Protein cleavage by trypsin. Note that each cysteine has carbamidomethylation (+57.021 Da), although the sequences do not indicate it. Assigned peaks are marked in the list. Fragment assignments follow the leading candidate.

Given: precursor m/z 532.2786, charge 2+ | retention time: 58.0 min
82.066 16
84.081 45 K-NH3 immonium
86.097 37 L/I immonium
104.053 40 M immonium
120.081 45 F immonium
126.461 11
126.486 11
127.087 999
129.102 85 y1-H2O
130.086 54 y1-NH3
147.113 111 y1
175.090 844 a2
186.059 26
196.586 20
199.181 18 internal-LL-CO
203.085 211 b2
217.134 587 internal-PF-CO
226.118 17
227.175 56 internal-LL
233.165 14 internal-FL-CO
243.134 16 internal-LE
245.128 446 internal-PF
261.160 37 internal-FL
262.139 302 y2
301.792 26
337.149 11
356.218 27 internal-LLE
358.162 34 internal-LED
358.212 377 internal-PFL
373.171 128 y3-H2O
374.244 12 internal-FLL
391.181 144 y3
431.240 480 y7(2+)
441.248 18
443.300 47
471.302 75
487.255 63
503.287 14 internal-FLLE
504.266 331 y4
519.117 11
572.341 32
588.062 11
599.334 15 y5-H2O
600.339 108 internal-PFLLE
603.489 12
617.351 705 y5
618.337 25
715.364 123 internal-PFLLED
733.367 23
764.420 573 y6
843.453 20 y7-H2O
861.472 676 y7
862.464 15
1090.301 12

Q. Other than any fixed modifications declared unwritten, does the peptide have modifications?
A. Nope.

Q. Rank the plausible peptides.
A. AMPFLLEDK
Assignment confidence: near certain, 99%

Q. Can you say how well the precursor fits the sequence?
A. The calculated value is m/z 532.2783, and the resulting error is +0.6 ppm.

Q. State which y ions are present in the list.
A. y1, y2, y3, y4, y5, y6 and y7.

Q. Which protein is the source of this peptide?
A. D-lactate dehydratase (SMACR_04729, A0A8S8ZJI7), residues 180 to 188.